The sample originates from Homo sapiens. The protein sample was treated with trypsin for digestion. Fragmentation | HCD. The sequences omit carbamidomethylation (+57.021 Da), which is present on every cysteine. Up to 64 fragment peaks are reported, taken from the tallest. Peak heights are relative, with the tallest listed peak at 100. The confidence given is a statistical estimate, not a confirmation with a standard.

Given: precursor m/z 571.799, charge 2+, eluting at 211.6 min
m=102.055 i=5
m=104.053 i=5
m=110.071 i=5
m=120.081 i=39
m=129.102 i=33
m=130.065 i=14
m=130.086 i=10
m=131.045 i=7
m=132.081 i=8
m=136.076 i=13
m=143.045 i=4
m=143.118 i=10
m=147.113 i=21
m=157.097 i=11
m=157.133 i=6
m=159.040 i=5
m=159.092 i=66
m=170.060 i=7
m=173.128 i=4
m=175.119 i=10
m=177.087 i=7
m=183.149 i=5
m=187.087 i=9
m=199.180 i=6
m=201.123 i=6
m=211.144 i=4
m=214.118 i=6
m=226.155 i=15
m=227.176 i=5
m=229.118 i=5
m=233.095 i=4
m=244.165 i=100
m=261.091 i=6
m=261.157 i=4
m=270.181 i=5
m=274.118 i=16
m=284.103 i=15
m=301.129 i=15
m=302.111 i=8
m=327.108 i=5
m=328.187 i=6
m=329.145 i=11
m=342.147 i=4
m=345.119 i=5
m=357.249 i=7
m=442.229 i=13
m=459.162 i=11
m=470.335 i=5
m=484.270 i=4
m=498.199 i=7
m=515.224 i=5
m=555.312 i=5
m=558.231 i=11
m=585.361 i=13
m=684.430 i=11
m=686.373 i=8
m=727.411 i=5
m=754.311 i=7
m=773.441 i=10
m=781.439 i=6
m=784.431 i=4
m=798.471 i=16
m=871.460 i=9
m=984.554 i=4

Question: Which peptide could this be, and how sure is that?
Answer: (carb)-DWNVDLIPK (confidence 99%)

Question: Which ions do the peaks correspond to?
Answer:
y1-H2O: 129.102
y1-NH3: 130.086
a1: 131.045
y1: 147.113
b1: 159.040
Imm-W: 159.092
internal IP-CO: 183.149
internal LI-CO: 199.180
internal DL-CO: 201.123
internal IP: 211.144
internal NV: 214.118
y2-H2O: 226.155
internal LI: 227.176
internal DL: 229.118
y2: 244.165
internal WN: 301.129
b2-H2O: 327.108
internal VDL: 328.187
internal NVD: 329.145
b2: 345.119
y3: 357.249
internal NVDL: 442.229
b3: 459.162
y4: 470.335
y8-NH3++: 484.270
internal WNVD: 515.224
b4: 558.231
y5: 585.361
y6: 684.430
y7-NH3: 781.439
y7: 798.471
y8: 984.554

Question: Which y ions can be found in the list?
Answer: y1, y2, y3, y4, y5, y6, y7 and y8.

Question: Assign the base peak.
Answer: Ion: y2. m/z: 244.165. Corresponds to the last 2 residues (PK), charge 1+.

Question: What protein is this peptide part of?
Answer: Rab GDP dissociation inhibitor alpha (GDI1, P31150), residues 71 to 79; the same sequence is also encoded elsewhere (other genes: 1).

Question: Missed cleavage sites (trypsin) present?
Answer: It has none.